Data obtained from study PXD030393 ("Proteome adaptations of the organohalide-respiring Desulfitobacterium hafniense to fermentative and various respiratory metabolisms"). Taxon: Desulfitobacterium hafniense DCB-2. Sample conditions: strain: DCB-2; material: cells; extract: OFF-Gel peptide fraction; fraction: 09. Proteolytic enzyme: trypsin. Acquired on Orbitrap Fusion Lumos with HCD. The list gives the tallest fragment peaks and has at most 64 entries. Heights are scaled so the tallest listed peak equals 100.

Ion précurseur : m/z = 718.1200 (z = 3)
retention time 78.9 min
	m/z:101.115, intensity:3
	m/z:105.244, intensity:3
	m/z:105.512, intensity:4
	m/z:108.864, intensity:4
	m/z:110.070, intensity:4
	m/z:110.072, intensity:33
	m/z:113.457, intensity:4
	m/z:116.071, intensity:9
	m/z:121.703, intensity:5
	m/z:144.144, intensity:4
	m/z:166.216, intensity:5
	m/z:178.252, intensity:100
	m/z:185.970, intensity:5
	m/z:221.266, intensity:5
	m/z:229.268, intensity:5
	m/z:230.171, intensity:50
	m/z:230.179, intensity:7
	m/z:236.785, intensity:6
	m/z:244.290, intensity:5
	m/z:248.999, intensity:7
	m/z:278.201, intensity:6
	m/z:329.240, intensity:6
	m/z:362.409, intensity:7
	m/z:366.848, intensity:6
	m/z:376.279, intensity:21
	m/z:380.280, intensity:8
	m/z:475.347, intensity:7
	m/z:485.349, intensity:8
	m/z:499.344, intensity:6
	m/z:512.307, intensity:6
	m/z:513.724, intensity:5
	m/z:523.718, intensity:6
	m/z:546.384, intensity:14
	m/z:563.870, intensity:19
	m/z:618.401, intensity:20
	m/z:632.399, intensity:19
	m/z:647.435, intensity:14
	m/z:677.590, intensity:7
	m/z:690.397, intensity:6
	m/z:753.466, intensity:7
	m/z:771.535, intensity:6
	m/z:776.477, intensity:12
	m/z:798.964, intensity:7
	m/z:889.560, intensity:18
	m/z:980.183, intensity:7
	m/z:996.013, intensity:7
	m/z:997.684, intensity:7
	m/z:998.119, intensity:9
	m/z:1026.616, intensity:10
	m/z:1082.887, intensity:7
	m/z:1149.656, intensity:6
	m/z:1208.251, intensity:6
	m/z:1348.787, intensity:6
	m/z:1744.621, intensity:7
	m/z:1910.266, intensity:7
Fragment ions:
imm. H	110.07
whole tag	230.17
b1	329.24
y1	376.28
y2	475.35
b5++	499.34
y3	546.38
b6++	563.87
b7++	632.40
y4	647.44
b9++	753.47
y5	776.48
y6	889.56
b5	997.68
y7	1026.62
y10-NH3	1348.79
Interpretation: [+229.1629]-VTK[+229.1629]PIEHLETAVK[+229.1629]
Reliability: very strong, 99%
PTMs: a TMT 6/10/11-plex tag on the N-terminus, a TMT 6/10/11-plex tag on K3 and a TMT 6/10/11-plex tag on K13 | Intensity explained: 43% | Bonds covered: 9 of 12 | Protein match: histidine kinase (Dhaf_0286, B8G0T5) | Species: Desulfitobacterium hafniense | Precursor neutral mass: 2151.338 Da | Order not fixed by the main ion series: T2-I5